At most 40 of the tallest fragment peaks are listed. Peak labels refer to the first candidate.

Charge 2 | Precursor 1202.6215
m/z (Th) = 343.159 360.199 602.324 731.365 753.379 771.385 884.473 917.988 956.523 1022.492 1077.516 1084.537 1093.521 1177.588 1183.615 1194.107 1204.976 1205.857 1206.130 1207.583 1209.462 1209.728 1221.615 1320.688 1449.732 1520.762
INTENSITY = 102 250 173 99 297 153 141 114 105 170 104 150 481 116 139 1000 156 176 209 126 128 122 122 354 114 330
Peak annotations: 360.199 y3 +ANR | 602.324 y5 +EI | 731.365 y6 +E | 1022.492 y8 +QY | 1093.521 y9 +A | 1221.615 y10 +K | 1320.688 y11 +V | 1449.732 y12 +E | 1520.762 y13 +A | 343.159 b3 +NLD | 771.385 b7 | 884.473 b8 +I | 1084.537 b10 +AE | 1183.615 b11 +V | 753.379 b7-H2O | 1194.107 precursor-NH3²⁺
Possible peptides:
* NLDLDSIIAEVKAQYEEIANR (confidence 99%)
Modified residues: none | Formula: C104H170N28O37 | Error: +0.1 ppm | Share of listed intensity explained: 75% | Bonds covered: 11 of 20 | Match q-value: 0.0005 | Protein match: Keratin, type II cytoskeletal 5 (KRT5, P13647) | Position in protein: 332-352 | Species: Homo sapiens | Observed mass: 2403.228 Da | Residues whose order the peaks leave open: N1-D3, L4-I7, Q14-Y15, E17-I18, A19-R21

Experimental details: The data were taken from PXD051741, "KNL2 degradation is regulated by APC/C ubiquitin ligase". Sample from Arabidopsis thaliana. The sample: extract: IgG bead affinity purification, in-gel tryptic digest. Digested with trypsin. Instrument: maXis.